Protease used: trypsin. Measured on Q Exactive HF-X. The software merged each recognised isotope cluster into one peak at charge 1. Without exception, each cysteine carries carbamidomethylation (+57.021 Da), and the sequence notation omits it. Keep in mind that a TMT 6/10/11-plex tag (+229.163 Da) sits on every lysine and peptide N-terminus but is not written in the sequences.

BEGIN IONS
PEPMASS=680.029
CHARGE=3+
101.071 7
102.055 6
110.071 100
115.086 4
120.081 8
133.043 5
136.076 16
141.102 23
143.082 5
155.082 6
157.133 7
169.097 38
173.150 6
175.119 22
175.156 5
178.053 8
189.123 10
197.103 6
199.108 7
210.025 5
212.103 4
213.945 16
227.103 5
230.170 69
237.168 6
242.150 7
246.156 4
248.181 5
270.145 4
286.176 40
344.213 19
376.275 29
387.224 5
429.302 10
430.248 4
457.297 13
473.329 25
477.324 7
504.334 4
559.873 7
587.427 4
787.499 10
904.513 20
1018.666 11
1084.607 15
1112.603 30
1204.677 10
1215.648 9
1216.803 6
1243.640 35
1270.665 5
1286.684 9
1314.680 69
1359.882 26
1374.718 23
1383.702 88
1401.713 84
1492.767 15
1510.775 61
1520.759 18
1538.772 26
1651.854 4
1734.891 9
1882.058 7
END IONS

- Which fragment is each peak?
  {"y2": 189.12, "y3": 286.18, "y4": 387.22, "b1": 587.43, "b5": 1112.60, "b6": 1243.64, "b7": 1314.68, "b8": 1401.71, "b9": 1538.77, "b10": 1651.85, "b8-H2O": 1383.70, "b9-H2O": 1520.76, "b11-H2O": 1734.89, "a5": 1084.61, "a6": 1215.65, "a7": 1286.68, "a9": 1510.78, "int(PA-CO)": 141.10, "int(PA)": 169.10, "int(TP)": 199.11, "int(TPA)": 270.15, "imm. H": 110.07, "imm. C(cam)": 133.04, "tag ion": 230.17}

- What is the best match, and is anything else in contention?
  1. KHNNCMASHLTPAV [very high, 99%]

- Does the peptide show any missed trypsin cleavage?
  Number missed: 1, directly after K1.

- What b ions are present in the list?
  b1, b5, b6, b7, b8, b9 and b10.

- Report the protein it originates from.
  Creatine kinase U-type, mitochondrial (CKMT1A, P12532), residues 58 to 71.